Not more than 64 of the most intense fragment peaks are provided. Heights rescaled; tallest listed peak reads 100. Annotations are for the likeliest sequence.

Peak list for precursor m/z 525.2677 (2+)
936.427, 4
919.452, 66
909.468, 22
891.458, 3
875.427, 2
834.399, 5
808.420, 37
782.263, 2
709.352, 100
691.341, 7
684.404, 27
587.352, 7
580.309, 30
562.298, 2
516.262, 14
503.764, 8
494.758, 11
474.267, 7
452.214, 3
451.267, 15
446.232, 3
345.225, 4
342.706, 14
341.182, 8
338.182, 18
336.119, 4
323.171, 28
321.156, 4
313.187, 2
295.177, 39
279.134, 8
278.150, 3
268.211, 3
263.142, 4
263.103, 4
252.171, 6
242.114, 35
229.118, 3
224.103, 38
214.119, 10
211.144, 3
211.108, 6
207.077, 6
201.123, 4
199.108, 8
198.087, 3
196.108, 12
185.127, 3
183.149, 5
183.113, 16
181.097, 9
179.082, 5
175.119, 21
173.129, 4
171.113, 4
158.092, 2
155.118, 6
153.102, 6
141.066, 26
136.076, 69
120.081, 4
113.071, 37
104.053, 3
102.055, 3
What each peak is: 175.12 = y1; 338.18 = y2; 451.27 = y3; 580.31 = y4; 709.35 = y5; 808.42 = y6; 909.47 = y7; 141.07 = b1; 242.11 = b2; 341.18 = b3; 158.09 = y1-NH3; 321.16 = y2-NH3; 562.30 = y4-H2O; 691.34 = y5-H2O; 891.46 = y7-H2O; 446.23 = y7-H2O^2+; 224.10 = b2-H2O; 323.17 = b3-H2O; 452.21 = b4-H2O; 113.07 = a1; 214.12 = a2; 313.19 = a3; 516.26 = precursor-H2O^2+; 173.13 = int(TV-CO); 183.11 = int(TV-H2O); 201.12 = int(TV); 211.11 = int(VE-H2O); 229.12 = int(VE); 102.06 = imm. E; 136.08 = imm. Y
What it could be:
- (carb)-PTVEELYR - very strong
Modifications: carbamylation on the N-terminus
Formula: C46H72N12O16
Monoisotopic mass: 1048.5189 Da
Precursor mass error: +1.8 ppm
Bonds covered: 7 of 7
Organism: Homo sapiens
Neutral mass: 1048.521 Da

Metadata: Derived from Homo sapiens. Sample conditions: material: cells; strain: 143B.TK- and its rho0 derivative (mixed); method: SILAC labelling, Q Exactive; silac mix: rho0 cells versus parental 143B.TK- cells. Enzyme used for proteolysis: trypsin. The fragmentation method was HCD.